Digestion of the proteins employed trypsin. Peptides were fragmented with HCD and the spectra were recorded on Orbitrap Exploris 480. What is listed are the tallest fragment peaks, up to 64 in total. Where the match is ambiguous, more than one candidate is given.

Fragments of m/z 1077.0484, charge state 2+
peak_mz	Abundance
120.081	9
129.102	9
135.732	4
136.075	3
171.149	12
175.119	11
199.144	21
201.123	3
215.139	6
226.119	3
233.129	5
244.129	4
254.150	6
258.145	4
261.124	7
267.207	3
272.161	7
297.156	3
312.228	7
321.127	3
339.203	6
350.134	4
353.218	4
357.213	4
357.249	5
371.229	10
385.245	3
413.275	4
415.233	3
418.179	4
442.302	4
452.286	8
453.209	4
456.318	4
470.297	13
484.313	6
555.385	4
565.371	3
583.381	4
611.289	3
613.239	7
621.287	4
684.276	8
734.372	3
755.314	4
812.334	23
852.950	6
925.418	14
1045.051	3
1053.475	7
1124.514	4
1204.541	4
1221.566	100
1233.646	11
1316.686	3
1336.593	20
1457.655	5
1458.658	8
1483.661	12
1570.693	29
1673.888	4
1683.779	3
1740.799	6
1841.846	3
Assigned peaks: 175.119 [y1 +R], 453.209 [y3 +YD], 613.239 [y4 +C[Carbamidomethyl]], 684.276 [y5 +A], 755.314 [y6 +A], 812.334 [y7 +G], 925.418 [y8 +L], 1053.475 [y9 +Q], 1124.514 [y10 +A], 1221.566 [y11 +P], 611.289 [y11^2], 1336.593 [y12 +D], 1483.661 [y13 +F], 1570.693 [y14 +S], 1683.779 [y15 +I], 1740.799 [y16 +G], 1841.846 [y17 +T], 199.144 [b2 +VV], 312.228 [b3 +L], 413.275 [b4 +T], 470.297 [b5 +G], 583.381 [b6 +I], 1204.541 [y11-17], 452.286 [b5-18], 565.371 [b6-18], 171.149 [a2], 442.302 [a5], 555.385 [a6], 201.123 [int IS], 215.139 [int LT], 254.150 [int LTG-18], 258.145 [int GIS], 272.161 [int LTG], 297.156 [int PAQ], 350.134 [int SFD], 371.229 [int VLTG], 385.245 [int LTGI], 120.081 [F immonium], 136.075 [Y immonium]
Peptide candidates:
#1 VVLTGISFDPAQLGAAC[Carbamidomethyl]YDR [0.90]
Modified residues: carbamidomethylation on C17
Formula: C95H149N25O30S
Error: +9.3 ppm
Cleavages seen: 17 of 19
Observed mass: 2152.082 Da
Order not fixed by the main ion series: Y18-D19